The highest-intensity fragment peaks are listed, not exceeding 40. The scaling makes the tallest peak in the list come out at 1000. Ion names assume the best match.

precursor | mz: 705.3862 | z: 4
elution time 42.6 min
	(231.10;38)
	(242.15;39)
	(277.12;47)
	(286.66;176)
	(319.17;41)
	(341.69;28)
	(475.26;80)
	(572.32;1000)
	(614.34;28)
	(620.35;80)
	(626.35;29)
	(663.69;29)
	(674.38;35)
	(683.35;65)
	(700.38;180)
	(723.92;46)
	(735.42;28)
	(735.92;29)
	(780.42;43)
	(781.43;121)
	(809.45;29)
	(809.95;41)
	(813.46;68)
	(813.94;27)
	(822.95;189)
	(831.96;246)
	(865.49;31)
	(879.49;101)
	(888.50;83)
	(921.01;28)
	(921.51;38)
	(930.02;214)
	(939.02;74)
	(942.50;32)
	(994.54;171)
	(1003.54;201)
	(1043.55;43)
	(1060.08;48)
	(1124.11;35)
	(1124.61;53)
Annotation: 231.10 int(TE), 242.15 int(LQ), 277.12 b2, 286.66 y6++, 319.17 y3, 341.69 y7-H2O++, 475.26 y5, 572.32 y6, 626.35 b16+++, 674.38 b11++, 683.35 y7-NH3, 700.38 y7, 723.92 b12++, 780.42 b6, 781.43 b13++, 813.46 y8, 822.95 b14-H2O++, 831.96 b14++, 879.49 b15-H2O++, 888.50 b15++, 930.02 b16-H2O++, 939.02 b16++, 942.50 y9, 994.54 b17-H2O++, 1003.54 b17++, 1043.55 y10, 1060.08 b18++, 1124.11 b19++, 1124.61 b19++ M+1
Candidate: EFIPHRPPFLLVDTITELQPGVSGR
Probability: 0.99
Chemical formula: C130H204N34O36; Calculated mass: 2817.5177 Da; Precursor mass error: -0.7 ppm; Matched intensity: 90%; Bond coverage: 13 of 24; Species: Ferrimicrobium acidiphilum; Observed mass: 2817.516 Da; Stretches of unproven order: E1-F2, I3-R6, P7-L11, G21-V22, S23-R25

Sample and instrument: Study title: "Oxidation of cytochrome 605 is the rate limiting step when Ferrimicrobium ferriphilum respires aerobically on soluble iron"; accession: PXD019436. The sample is from Ferrimicrobium acidiphilum DSM 19497. Conditions of this sample: strain: DSM 19497; material: cells. Proteins were cut into peptides with trypsin. Recorded with HCD fragmentation (instrument: Orbitrap Fusion).